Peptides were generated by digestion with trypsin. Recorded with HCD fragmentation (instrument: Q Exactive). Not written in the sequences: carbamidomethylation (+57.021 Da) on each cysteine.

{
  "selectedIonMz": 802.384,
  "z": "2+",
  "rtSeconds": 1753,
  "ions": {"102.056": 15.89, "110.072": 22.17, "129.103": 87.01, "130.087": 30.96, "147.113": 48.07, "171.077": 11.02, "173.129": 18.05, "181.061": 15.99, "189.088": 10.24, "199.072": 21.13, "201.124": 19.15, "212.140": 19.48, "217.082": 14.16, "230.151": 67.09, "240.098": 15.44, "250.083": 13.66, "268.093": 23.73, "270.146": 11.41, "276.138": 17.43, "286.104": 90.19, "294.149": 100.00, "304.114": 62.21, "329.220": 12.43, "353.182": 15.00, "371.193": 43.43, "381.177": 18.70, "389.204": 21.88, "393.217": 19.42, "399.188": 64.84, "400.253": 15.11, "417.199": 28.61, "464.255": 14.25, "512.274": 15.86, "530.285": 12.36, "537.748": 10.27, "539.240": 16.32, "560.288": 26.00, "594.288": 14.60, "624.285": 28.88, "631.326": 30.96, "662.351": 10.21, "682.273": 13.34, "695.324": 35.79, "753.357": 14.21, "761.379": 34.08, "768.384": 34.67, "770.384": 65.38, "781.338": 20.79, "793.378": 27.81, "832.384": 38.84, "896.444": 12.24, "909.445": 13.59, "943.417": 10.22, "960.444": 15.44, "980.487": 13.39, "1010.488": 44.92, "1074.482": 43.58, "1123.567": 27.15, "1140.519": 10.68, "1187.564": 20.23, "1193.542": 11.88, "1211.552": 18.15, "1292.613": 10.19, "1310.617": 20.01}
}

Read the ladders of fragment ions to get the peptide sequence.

Precursor (2+) at m/z 802.384: neutral mass 1602.753 Da.

The y series is read from the C-terminus and starts from water plus a proton (19.018):
y1 147.113: +128.095 = K
y2 294.149: +147.036 = M(+15.99)
y3 393.217: +99.068 = V
y4 464.255: +71.038 = A
y5 624.285: +160.030 = C(+57.02)
y6 695.324: +71.039 = A
y7 832.384: +137.060 = H
y8 960.444: +128.060 = Q
y9 1074.482: +114.038 = N
y10 1187.564: +113.082 = L/I
The gap from the last y ion to the whole peptide (MH+) is 416.20, which corresponds to an unread stretch

Starting from a proton (1.007), the b series reads from the N-terminus:
b2 217.082: +216.075 = possibly D + T, or E + S
b3 304.114: +87.032 = S
b4 417.199: +113.085 = L/I
b5 530.285: +113.086 = L/I
b 909.445: +379.160 = an unread stretch
b 980.487: +71.042 = A
b 1140.519: +160.032 = C(+57.02)
b 1211.552: +71.033 = A
b 1310.617: +99.065 = V
From the last b ion up to MH+ less water: 275.13 = possibly F + Q, or K + M(+15.99)

These singly charged ions give only part of the sequence: [216.075 Da]SLLNQHACAVM(ox)K. I and L are not distinguished.

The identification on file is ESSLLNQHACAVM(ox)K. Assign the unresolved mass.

- ES: calculated 216.075, observed 216.075
Peptide mass: 1602.749 Da (calculated).

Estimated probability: 99%
Assignments:
  102.056 a1
  110.072 H immonium
  129.103 y1-H2O
  130.087 y1-NH3
  147.113 y1
  173.129 int(SL-CO)
  189.088 a2
  199.072 b2-H2O
  201.124 int(SL)
  217.082 b2
  230.151 y2-CH4SO
  276.138 y2-H2O
  286.104 b3-H2O
  294.149 y2
  304.114 b3
  329.220 y3-CH4SO
  389.204 a4
  393.217 y3
  399.188 b4-H2O
  400.253 y4-CH4SO
  417.199 b4
  464.255 y4
  512.274 b5-H2O
  530.285 b5
  537.748 y9²⁺
  560.288 y5-CH4SO
  594.288 y10²⁺
  624.285 y5
  631.326 y6-CH4SO
  695.324 y6
  768.384 y7-CH4SO
  770.384 prec-CH4SO²⁺
  793.378 prec-H2O²⁺
  832.384 y7
  896.444 y8-CH4SO
  909.445 b8
  943.417 y8-NH3
  960.444 y8
  980.487 b9
  1010.488 y9-CH4SO
  1074.482 y9
  1123.567 y10-CH4SO
  1140.519 b10
  1187.564 y10
  1193.542 b11-H2O
  1211.552 b11
  1292.613 b12-H2O
  1310.617 b12